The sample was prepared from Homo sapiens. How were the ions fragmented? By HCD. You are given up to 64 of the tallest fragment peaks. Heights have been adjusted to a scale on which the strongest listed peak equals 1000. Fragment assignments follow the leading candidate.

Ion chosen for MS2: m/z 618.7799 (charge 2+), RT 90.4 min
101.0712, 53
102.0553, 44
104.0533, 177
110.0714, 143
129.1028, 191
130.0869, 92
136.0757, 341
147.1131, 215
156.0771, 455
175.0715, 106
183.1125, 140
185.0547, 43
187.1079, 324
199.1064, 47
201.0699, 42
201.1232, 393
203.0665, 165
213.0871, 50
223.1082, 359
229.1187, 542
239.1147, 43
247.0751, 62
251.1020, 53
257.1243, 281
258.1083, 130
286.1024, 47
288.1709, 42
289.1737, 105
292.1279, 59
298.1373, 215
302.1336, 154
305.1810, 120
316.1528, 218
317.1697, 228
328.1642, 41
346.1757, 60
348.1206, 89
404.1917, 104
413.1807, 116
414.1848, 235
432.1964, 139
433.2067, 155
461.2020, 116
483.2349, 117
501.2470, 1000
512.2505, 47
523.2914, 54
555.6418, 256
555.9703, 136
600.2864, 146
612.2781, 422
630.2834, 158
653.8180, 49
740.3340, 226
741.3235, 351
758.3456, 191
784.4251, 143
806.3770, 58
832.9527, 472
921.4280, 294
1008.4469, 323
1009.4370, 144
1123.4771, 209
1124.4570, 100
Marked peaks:
- 156.0771: y1 +H
- 257.1243: y2 +T
- 404.1917: y3 +F
- 501.2470: y4 +P
- 630.2834: y5 +E
- 758.3456: y6 +Q
- 921.4280: y7 +Y
- 461.2020: y7^2
- 1008.4469: y8 +S
- 1123.4771: y9 +D
- 229.1187: b2 +ID
- 316.1528: b3 +S
- 239.1147: y2-18
- 483.2349: y4-18
- 612.2781: y5-18
- 740.3340: y6-18
- 741.3235: y6-17
- 298.1373: b3-18
- 201.1232: a2
- 175.0715: int. DS-28
- 185.0547: int. DS-18
- 203.0665: int. DS
- 223.1082: int. SY-28
- 251.1020: int. SY
- 258.1083: int. QE
- 292.1279: int. YQ
- 328.1642: int. PFT-18
- 346.1757: int. PFT
- 101.0712: Q immonium
- 102.0553: E immonium
- 110.0714: H immonium
- 136.0757: Y immonium
Candidate peptides:
1. IDSYQEPFTH (0.99)
Modifications: none
Formula: C56H77N13O19
Monoisotopic mass: 1235.5459 Da
Explained intensity: 62%
Measured neutral mass: 1235.545 Da